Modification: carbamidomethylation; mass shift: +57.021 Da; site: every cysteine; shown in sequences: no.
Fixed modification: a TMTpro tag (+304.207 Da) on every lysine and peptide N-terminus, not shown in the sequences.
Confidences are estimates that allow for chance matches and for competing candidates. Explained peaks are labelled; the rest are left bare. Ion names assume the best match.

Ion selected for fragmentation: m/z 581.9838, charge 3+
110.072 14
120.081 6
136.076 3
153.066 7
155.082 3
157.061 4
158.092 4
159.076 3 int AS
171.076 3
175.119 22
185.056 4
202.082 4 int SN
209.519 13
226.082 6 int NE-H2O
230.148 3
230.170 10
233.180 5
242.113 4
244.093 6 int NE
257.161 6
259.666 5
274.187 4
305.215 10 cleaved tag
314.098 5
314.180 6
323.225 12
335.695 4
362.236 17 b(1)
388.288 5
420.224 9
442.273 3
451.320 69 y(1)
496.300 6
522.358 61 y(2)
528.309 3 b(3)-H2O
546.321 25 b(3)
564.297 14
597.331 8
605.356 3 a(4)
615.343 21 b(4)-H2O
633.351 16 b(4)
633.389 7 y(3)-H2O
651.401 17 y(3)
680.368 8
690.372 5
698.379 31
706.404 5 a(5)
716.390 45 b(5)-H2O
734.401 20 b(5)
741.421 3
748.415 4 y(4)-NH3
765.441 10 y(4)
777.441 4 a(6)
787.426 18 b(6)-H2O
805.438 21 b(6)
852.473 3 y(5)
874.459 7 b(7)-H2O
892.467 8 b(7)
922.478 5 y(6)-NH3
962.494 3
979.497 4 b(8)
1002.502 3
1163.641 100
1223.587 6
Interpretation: GPSSTASSNEAK
Certainty: 0.99
Alternative assignments: none in contention
Mods: only the fixed ones
Molecular formula: C60[13C]14H124N16[15N]4O27
Calculated mass: 1742.9296 Da
Bonds covered: 10 of 11
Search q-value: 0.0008
Protein match: LIM domain-containing protein 2 (LIMD2, A0A9F2QW75)
Position in protein: 6-17
Protein's organism: Python bivittatus
Order not shown by the fragments: P2-S3

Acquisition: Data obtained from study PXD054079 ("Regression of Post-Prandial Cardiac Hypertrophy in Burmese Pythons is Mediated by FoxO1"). Origin (species): Python bivittatus. Conditions of this sample: material: heart ventricle tissue; mixed: pooled feeding timepoints (TMT multiplex). The proteins underwent trypsin digestion. Instrument | Q Exactive HF-X. Processing: isotope clusters collapsed and converted to charge 1; other peaks left as measured.